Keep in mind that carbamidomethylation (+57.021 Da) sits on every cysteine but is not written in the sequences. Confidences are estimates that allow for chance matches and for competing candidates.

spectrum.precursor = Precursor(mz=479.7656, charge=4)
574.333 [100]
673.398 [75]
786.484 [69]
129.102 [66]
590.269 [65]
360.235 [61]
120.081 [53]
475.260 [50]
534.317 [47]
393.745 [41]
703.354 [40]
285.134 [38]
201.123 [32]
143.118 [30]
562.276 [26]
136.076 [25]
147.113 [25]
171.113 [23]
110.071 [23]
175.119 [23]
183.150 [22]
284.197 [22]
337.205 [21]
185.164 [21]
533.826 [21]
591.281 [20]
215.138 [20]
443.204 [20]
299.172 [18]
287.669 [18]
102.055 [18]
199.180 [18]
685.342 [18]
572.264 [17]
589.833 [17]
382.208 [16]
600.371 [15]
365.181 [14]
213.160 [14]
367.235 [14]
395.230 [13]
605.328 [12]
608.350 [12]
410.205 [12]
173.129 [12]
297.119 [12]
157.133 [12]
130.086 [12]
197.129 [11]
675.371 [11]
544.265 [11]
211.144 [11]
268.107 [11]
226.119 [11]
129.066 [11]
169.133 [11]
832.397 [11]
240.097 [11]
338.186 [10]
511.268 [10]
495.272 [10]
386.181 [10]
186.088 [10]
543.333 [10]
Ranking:
#1 FHTGFLEQGILVVDKGR	99%
Elemental formula: C88H138N24O24; Mass error: +0.9 ppm; Cleavages seen: 12 of 16; Observed mass: 1915.033 Da; Order not shown by the fragments: F1-H2, Q8-I10, K15-G16
Interpreted peaks:
* 102.055 = imm E
* 110.071 = imm H
* 120.081 = imm F
* 143.118 = GI-CO internal
* 171.113 = GI internal
* 175.119 = y1
* 185.164 = LV-CO internal
* 186.088 = QG internal
* 213.160 = LV internal
* 284.197 = GIL internal
* 285.134 = b2
* 287.669 = y5++
* 299.172 = QGI internal
* 337.205 = y6++
* 360.235 = y3
* 386.181 = b3
* 393.745 = y7++
* 443.204 = b4
* 475.260 = y4
* 533.826 = y10-H2O++
* 534.317 = y10-NH3++
* 562.276 = a5
* 572.264 = b5-H2O
* 574.333 = y5
* 590.269 = b5
* 673.398 = y6
* 685.342 = b6-H2O
* 703.354 = b6
* 786.484 = y7
* 832.397 = b7

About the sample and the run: Sample details: run type: standard. Acquired with HCD fragmentation. No biological sample was used; the peptides were synthesised.